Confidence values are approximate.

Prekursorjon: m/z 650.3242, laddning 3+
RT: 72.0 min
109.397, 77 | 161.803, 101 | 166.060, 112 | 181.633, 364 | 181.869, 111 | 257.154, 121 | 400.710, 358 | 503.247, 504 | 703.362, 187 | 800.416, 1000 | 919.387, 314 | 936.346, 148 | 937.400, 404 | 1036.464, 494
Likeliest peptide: NASDHPESVVLPSLPDGSK
Match probability: 0.90
Mods: none
Formula: C83H133N23O31
Monoisotopic mass: 1947.9538 Da
Precursor mass error: -1.5 ppm
Explained intensity: 76%
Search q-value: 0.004
Residues the ladder does not order: N1-V9, S13-L14, P15-K19
Interpreted peaks: [(503.247, "y5"), (703.362, "y7"), (800.416, "y8"), (400.710, "y8^2"), (937.400, "b9"), (1036.464, "b10"), (919.387, "b9-18")]

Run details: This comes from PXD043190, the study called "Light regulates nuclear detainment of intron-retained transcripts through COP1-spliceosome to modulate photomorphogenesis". Species: Arabidopsis thaliana. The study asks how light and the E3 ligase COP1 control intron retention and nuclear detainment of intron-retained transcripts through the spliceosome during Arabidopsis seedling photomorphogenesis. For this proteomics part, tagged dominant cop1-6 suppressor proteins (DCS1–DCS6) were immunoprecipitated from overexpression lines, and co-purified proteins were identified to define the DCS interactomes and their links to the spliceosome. Sample details: genotype: DCS1 overexpression (YFP tag); treatment: immunoprecipitation bait DCS1 (YFP tag). Cleavage enzyme: trypsin. The spectra come from Orbitrap Fusion, and fragmentation was by HCD.